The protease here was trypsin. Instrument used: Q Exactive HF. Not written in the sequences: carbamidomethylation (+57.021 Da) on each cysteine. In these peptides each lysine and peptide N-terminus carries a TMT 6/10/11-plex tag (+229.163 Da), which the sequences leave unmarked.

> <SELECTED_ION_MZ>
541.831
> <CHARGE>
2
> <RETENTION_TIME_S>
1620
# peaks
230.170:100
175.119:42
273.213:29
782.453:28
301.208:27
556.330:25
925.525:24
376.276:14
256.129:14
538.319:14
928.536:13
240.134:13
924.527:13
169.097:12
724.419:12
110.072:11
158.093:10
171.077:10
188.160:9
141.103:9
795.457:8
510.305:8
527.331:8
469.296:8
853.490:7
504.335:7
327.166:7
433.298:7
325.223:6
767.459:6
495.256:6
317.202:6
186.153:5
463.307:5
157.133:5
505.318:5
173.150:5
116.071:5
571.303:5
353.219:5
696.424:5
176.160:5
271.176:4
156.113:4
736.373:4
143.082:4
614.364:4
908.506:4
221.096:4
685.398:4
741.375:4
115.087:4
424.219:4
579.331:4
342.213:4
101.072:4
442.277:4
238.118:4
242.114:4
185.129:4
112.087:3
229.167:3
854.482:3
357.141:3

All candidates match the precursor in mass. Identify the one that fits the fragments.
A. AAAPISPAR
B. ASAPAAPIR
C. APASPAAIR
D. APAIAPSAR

APASPAAIR, choice C. b and y ions matched to peaks: 3 for A, 6 for B, 10 for C and 6 for D.

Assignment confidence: 0.99
Peak labels: {"175.119": "y1 +R", "527.331": "y5", "614.364": "y6 +S", "685.398": "y7 +A", "782.453": "y8 +P", "301.208": "b1 +A", "469.296": "b3 +PA", "556.330": "b4 +S", "724.419": "b6 +PA", "795.457": "b7 +A", "158.093": "y1-NH3", "271.176": "y2-NH3", "342.213": "y3-NH3", "510.305": "y5-NH3", "538.319": "b4-H2O", "273.213": "a1", "696.424": "a6", "767.459": "a7", "238.118": "internal-PAS-H2O", "240.134": "internal-PAA", "256.129": "internal-PAS", "327.166": "internal-ASPA", "353.219": "internal-PAAI", "424.219": "internal-PASPA", "495.256": "internal-PASPAA", "112.087": "imm R-NH3", "230.170": "tag ion"}